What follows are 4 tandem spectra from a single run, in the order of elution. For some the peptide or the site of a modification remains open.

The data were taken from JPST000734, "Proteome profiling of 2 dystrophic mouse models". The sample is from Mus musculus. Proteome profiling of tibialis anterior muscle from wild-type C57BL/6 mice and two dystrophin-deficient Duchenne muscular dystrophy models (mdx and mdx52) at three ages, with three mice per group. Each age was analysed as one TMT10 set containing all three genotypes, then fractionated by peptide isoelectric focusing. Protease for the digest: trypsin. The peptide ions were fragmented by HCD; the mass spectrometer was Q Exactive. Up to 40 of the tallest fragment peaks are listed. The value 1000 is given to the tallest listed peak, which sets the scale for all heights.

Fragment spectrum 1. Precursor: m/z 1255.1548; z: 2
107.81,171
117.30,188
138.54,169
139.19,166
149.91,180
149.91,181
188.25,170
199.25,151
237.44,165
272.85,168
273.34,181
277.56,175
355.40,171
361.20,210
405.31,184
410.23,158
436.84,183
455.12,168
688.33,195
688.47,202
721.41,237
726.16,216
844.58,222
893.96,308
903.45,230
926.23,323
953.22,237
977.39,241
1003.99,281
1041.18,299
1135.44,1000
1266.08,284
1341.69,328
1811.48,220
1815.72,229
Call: unassigned
Precursor neutral mass: 2508.295 Da

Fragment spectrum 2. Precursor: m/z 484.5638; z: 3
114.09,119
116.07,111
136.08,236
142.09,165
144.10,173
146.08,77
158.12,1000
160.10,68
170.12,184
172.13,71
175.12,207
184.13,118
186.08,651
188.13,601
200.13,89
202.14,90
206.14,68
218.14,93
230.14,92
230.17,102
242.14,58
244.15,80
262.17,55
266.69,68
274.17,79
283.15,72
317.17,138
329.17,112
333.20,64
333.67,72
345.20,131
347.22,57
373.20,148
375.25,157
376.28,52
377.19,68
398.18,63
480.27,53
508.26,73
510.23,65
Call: [TMT6plex]-DYYDRGYDR 80%
Precursor neutral mass: 1450.670 Da
What each peak is:
m/z 136.08: imm Y
m/z 175.12: y1
m/z 230.17: intact tag
m/z 333.67: y5^2+
m/z 345.20: b1
m/z 480.27: a2
m/z 508.26: b2
m/z 510.23: y4

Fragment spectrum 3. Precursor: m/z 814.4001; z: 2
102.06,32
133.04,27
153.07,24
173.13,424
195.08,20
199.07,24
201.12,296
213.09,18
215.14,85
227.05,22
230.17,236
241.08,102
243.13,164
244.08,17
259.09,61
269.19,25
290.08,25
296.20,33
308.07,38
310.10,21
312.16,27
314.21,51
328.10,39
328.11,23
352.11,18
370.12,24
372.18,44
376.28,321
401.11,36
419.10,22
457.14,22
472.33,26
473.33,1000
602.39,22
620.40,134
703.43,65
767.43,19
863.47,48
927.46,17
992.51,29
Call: unknown
Precursor neutral mass: 1626.786 Da

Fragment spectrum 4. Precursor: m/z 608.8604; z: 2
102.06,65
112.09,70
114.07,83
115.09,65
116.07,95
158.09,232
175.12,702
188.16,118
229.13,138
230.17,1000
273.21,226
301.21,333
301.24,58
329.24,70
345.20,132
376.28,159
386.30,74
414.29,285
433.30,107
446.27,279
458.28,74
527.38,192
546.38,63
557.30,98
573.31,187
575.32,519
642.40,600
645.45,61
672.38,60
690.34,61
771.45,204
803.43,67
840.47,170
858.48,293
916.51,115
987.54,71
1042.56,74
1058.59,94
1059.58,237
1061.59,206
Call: [TMT6plex]-ALLDESLAR 99%
Mods: a TMT 6/10/11-plex tag on the N-terminus
Backbone bonds with an ion: 7 of 8
Source protein: Integrator complex subunit 12 (Ints12, Q9D168)
Precursor neutral mass: 1215.706 Da
What each peak is:
m/z 102.06: imm E
m/z 112.09: imm R-NH3
m/z 158.09: y1-NH3
m/z 175.12: y1
m/z 229.13: y2-NH3
m/z 230.17: intact tag
m/z 273.21: a1
m/z 301.21: b1
m/z 386.30: a2
m/z 414.29: b2
m/z 446.27: y4
m/z 527.38: b3
m/z 557.30: y5-H2O
m/z 575.32: y5
m/z 642.40: b4
m/z 690.34: y6
m/z 771.45: b5
m/z 803.43: y7
m/z 840.47: b6-H2O
m/z 858.48: b6
m/z 916.51: y8